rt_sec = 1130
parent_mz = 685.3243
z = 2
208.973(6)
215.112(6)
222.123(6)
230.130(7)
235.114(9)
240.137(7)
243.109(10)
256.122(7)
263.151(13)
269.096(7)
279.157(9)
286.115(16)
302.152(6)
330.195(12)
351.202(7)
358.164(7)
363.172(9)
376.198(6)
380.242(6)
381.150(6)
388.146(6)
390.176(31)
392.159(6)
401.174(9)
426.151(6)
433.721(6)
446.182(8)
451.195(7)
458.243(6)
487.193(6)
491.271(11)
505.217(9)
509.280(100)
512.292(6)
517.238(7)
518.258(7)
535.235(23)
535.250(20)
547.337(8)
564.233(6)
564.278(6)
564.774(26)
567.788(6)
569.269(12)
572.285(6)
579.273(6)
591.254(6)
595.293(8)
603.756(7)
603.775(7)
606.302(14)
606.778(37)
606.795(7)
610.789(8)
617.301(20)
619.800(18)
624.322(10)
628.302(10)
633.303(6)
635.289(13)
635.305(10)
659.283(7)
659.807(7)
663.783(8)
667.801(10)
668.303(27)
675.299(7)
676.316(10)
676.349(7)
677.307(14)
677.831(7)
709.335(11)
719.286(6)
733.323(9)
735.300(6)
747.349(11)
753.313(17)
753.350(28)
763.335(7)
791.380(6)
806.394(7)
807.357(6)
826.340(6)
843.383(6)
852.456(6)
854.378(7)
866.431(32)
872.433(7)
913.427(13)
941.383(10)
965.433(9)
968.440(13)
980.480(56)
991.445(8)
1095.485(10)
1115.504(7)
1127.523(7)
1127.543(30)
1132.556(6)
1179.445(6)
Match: NQFNLEDPHQK (near certain, 99%)
Formula: C59H88N18O20 | Calculated monoisotopic mass: 1368.6422 Da | Explained intensity: 37% | Bond coverage: 7 of 10 | Organism: Homo sapiens | Precursor neutral mass: 1368.634 Da
Assignments: a2 at 215.112 | b2 at 243.109 | b3 at 390.176 | y7^2+ at 433.721 | b4-NH3 at 487.193 | y4-H2O at 491.271 | y4 at 509.280 | y9^2+ at 564.278 | b10-NH3^2+ at 603.756 | y5-H2O at 606.302 | b5 at 617.301 | y10-NH3^2+ at 619.800 | y10^2+ at 628.302 | prec-H2O^2+ at 676.316 | y6 at 753.350 | y7 at 866.431 | b8-NH3 at 941.383 | y8 at 980.480 | b9 at 1095.485 | y9 at 1127.543

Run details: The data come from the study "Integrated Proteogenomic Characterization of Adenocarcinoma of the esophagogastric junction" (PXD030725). Source species: Homo sapiens. Digestion of the proteins employed trypsin. For these measurements the instrument was autoflex.